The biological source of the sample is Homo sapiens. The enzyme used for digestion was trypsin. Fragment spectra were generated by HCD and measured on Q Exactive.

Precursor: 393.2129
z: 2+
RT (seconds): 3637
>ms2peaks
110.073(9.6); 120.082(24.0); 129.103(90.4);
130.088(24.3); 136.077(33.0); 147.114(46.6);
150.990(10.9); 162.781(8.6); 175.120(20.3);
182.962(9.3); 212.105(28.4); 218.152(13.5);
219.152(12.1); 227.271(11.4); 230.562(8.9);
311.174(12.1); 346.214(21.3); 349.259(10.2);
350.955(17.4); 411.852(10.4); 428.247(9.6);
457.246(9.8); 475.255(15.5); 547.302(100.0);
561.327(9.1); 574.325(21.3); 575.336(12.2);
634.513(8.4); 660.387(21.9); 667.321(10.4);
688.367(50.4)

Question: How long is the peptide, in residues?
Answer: The peptide has 8 residues.

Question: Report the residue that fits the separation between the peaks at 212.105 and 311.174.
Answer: The residue matching the gap of 99.069 is valine (V), residue mass 99.068.

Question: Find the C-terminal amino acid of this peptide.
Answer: Lysine (K).

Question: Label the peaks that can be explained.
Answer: y1 = 147.114, y2 = 218.152, y4 = 346.214, y5 = 475.255, y6 = 574.325, y7 = 688.367, b2 = 212.105, b3 = 311.174, y1-H2O = 129.103, y1-NH3 = 130.088, y5-H2O = 457.246

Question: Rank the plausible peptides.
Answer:
1. PNVEGAAK (99%)

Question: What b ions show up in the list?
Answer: b2 and b3.